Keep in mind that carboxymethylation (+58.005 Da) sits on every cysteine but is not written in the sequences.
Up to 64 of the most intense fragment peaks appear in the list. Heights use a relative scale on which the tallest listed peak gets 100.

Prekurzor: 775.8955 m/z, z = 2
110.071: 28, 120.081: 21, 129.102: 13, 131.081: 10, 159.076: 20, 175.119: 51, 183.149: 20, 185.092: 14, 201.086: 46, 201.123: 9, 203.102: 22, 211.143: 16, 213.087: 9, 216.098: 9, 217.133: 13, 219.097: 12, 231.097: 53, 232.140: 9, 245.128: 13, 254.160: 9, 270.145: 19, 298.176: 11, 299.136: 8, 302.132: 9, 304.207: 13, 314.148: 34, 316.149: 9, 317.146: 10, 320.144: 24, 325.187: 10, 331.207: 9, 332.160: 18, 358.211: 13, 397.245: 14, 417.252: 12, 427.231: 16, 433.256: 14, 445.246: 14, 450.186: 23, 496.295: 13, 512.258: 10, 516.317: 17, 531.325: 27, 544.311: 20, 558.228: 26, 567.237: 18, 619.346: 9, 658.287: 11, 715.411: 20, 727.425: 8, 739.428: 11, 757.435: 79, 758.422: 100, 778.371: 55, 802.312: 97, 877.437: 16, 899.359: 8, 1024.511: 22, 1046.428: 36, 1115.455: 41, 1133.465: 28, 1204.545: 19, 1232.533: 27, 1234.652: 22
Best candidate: SAGTPIFVPEQGGYK (prob. 90%)
Modified residues: none
Precursor neutral mass: 1549.776 Da
Explained peaks: 120.081 imm(F), 129.102 y1-18, 131.081 a2, 159.076 b2, 216.098 b3, 299.136 b4-18, 317.146 b4, 778.371 y7, 877.437 y8, 1024.511 y9, 1234.652 y11

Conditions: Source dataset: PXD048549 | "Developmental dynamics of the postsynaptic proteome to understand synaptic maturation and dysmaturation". Organisms in this study: Callithrix jacchus and Mus musculus. Recorded for this sample: health: normal; time: adult; extract: postsynaptic density fraction. The digesting enzyme was trypsin. Instrument: Q Exactive HF-X (fragmentation by HCD).